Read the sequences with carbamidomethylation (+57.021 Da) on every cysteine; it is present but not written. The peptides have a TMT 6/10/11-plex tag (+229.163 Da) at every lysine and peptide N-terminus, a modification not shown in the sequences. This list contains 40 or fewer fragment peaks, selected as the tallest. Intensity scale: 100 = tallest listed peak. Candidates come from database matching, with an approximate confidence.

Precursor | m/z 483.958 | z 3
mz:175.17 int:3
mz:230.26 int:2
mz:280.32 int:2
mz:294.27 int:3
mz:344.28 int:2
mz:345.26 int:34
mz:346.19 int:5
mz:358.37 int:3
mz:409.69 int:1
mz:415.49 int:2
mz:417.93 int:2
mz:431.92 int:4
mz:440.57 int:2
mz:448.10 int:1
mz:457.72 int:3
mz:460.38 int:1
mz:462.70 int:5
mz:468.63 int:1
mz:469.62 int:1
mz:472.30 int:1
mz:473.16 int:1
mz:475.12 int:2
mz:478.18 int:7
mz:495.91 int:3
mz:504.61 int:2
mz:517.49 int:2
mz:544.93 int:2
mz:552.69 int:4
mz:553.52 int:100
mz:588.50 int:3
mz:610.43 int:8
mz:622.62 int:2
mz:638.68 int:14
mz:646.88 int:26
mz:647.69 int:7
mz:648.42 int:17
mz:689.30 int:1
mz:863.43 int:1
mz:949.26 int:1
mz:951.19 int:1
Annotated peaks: 553.52 (b5 2+), 345.26 (y3), 638.68 (b7 2+), 478.18 (prec-H2O 3+), 431.92 (b3 2+), 358.37 (b2 2+), 495.91 (b4 2+), 175.17 (y1), 588.50 (y5), 294.27 (b1 2+), 863.43 (y7)
Ranking:
* KQFQDLGR, 99%
Modifications: only the fixed ones
Monoisotopic mass: 1448.8505 Da
Source protein: Probable ATP-dependent RNA helicase DDX23 (DDX23, Q9BUQ8)
Taxon: Homo sapiens
Precursor neutral mass: 1448.852 Da
Order not shown by the fragments: L6-G7

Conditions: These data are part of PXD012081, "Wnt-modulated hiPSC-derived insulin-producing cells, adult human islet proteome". Taxonomy: Homo sapiens. Digestion protease: trypsin. The fragmentation method was CID, and the measurements were made on Orbitrap Fusion. Fragments were measured at unit resolution, so match them within 0.5 m/z.